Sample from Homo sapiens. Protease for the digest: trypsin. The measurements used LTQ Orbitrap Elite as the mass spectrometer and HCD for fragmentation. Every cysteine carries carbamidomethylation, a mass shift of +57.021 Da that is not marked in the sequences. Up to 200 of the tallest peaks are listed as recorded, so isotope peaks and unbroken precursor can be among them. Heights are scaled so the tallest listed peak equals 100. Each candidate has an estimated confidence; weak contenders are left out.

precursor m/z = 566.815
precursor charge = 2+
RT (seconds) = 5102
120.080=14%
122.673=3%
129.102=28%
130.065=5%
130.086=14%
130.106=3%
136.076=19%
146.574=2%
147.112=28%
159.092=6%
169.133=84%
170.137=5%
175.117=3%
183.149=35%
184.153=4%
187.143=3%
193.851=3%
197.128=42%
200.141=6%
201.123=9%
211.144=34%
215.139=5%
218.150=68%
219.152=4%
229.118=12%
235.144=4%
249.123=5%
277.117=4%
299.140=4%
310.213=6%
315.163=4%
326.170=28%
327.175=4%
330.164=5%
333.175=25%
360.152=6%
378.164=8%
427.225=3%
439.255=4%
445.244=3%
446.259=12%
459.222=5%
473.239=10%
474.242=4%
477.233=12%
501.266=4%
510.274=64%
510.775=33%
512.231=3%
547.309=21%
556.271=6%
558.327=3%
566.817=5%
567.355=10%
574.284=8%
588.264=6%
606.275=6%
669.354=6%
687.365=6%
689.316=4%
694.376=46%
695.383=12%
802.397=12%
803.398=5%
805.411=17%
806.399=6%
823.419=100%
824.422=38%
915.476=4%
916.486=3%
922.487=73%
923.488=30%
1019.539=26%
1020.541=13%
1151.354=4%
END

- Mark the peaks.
  147.112 y1
218.150 y2
333.175 y3
446.259 y4
547.309 y5
694.376 y6
823.419 y7
922.487 y8
1019.539 y9
510.274 y9 2+
211.144 b2
310.213 b3
439.255 b4
687.365 b6
915.476 b8
129.102 y1-H2O
130.086 y1-NH3
200.141 y2-H2O
201.123 y2-NH3
315.163 y3-H2O
805.411 y7-H2O
806.399 y7-NH3
501.266 y9-H2O 2+
669.354 b6-H2O
183.149 a2
566.817 parent 2+
169.133 int PV-CO
187.143 int TI-CO
197.128 int PV
215.139 int TI
229.118 int VE
249.123 int FT
277.117 int EF
326.170 int PVE
330.164 int TID
378.164 int EFT
473.239 int PVEF
477.233 int VEFT
574.284 int PVEFT
120.080 imm. F
130.106 y1-H2O iso1
170.137 int PV-CO iso1
184.153 a2 iso1
219.152 y2 iso1
327.175 int PVE iso1
474.242 int PVEF iso1
510.775 y9 2+ iso1
695.383 y6 iso1
824.422 y7 iso1
916.486 b8 iso1
923.488 y8 iso1
1020.541 y9 iso1

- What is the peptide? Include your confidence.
  LPVEFTIDAK, probability 99%

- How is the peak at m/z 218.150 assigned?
  Identity of m/z 218.150: y2 - the last 2 residues (AK), charge 1+.

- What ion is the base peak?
  The peak at m/z 823.419 is the ion y7, which here means the last 7 residues (EFTIDAK), charge 1+.

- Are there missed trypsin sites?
  It has none.

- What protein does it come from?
  Filamin-A (FLNA, P21333), residues 1564 to 1573.